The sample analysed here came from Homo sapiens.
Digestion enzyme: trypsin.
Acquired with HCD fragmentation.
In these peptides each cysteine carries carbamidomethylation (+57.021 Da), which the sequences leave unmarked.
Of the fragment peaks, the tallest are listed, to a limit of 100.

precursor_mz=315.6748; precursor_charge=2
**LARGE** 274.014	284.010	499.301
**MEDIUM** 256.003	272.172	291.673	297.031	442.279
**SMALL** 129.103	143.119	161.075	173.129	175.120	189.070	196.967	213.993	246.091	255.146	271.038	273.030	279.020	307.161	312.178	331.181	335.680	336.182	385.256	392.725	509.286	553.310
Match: MGGLPR 0.99
Molecular formula: C26H47N9O7S | Monoisotopic mass: 629.3319 Da | Protein's organism: Homo sapiens
Assignments: {"175.120": "y1", "272.172": "y2", "385.256": "y3", "442.279": "y4", "499.301": "y5", "189.070": "b2", "246.091": "b3", "255.146": "y2-NH3", "161.075": "a2", "307.161": "prec-NH3++"}